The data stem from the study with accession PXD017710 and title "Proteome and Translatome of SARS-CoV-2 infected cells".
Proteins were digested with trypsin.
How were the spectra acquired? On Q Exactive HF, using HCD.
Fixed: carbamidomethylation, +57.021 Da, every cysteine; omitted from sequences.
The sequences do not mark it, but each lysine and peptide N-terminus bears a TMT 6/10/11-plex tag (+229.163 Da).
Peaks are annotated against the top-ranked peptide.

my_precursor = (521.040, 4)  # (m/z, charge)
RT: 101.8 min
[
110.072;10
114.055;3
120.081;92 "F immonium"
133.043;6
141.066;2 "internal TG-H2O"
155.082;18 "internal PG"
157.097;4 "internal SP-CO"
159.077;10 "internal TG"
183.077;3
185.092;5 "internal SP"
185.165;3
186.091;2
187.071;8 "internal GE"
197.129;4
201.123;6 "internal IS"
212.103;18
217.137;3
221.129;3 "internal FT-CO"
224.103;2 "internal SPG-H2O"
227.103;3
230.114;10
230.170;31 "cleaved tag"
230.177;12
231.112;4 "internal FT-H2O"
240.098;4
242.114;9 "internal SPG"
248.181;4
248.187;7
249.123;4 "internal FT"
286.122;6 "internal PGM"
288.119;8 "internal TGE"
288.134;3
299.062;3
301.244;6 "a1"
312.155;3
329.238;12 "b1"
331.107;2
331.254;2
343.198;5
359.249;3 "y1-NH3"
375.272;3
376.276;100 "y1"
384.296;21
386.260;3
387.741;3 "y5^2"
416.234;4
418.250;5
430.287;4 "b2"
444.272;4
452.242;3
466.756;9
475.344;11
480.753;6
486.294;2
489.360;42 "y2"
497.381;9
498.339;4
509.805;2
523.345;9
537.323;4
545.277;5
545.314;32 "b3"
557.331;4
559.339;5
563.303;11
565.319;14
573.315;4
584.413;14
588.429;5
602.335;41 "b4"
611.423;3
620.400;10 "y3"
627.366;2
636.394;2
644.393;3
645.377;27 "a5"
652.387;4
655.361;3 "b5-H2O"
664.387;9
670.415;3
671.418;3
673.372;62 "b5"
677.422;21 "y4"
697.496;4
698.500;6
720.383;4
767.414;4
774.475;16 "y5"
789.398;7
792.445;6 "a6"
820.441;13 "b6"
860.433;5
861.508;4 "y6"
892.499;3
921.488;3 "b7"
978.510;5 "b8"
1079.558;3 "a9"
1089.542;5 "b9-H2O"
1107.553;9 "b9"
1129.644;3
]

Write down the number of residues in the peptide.
16 residues.

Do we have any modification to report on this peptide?
Reportable modification: yes; deamidation on N3.

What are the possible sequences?
VTN[+0.9840]GAFTGEISPGMIK - firm, 99%